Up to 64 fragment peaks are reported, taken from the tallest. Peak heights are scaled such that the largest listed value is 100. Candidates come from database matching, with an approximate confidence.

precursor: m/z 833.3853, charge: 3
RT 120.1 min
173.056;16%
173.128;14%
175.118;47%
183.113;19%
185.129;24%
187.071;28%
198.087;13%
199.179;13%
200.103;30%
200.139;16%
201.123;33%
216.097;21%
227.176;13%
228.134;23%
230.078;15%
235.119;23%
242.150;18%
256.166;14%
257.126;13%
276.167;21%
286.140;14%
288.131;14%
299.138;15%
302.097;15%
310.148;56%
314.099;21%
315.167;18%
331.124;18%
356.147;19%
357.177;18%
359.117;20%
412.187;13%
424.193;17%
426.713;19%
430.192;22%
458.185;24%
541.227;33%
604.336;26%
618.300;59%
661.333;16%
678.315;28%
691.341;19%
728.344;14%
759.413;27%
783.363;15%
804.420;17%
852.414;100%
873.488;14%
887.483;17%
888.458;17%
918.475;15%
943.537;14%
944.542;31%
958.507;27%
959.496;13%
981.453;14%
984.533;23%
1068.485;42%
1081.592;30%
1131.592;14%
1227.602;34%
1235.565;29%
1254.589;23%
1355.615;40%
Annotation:
175.118 → y1
183.113 → a2
315.167 → internal VTN
331.124 → internal TND
357.177 → internal DIQ
426.713 → y8++
430.192 → internal VTND
541.227 → b5
618.300 → y6
678.315 → y12++
783.363 → y14-NH3++
852.414 → y8
981.453 → y9
1068.485 → y10
1254.589 → y11
1355.615 → y12
Top candidate: (-17.03)-QVTNDFDIQVTWSEPHPTMGGR [0.90]
PTMs: cyclisation to pyroglutamate on the N-terminus; Precursor error: +0.3 ppm; Matched intensity: 35%; Protein: D-aminoacylase (N-acyl-D-amino-acid deacylase) (Rmet_4772, Q1LDZ2); Position in protein: 297-318; Measured neutral mass: 2497.134 Da; Stretches of unproven order: Q1-D5, F6-V10, P15-H16, P17-G21

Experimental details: The sample is from Cupriavidus metallidurans CH34. Recorded for this sample: medium: Tris-buffered mineral salt medium with sodium gluconate. The enzyme used for digestion was trypsin. Note that the data were acquired on Orbitrap Exploris 480 with HCD fragmentation.